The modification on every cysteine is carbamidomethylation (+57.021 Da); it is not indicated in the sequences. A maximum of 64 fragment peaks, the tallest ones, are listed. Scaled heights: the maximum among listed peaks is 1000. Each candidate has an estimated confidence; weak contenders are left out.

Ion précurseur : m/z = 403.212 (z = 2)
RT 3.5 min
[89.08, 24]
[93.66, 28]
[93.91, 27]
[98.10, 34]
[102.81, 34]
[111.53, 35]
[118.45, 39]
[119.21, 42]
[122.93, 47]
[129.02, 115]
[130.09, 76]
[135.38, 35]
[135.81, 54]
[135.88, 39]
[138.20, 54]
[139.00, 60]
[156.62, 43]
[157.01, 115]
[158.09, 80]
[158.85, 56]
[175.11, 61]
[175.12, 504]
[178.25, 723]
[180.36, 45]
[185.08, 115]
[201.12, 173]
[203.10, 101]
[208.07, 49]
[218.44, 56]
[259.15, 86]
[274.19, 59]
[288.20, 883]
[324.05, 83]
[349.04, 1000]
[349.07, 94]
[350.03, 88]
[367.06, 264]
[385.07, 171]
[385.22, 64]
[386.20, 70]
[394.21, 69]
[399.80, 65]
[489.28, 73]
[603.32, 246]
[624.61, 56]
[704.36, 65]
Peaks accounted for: 175.12: y1; 274.19: y2; 489.28: y4; 603.32: y5; 704.36: y6; 203.10: b2; 158.09: y1-NH3; 385.22: y3-NH3; 175.11: a2; 394.21: prec-H2O++
Ranking:
1. TTNSQVR - very strong
Mods: none | Calculated mass: 804.4090 Da | Bond coverage: 5 of 6 | Measured neutral mass: 804.409 Da | Peptide ends: one end was not made by the enzyme | Order taken from the database: S4-Q5

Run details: The sample was obtained from Homo sapiens. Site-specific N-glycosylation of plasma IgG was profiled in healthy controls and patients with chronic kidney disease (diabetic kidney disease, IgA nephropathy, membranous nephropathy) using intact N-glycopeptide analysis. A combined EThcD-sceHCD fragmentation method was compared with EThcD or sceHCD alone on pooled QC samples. Protein digestion was performed with trypsin. These are HCD spectra acquired on Orbitrap Fusion Lumos.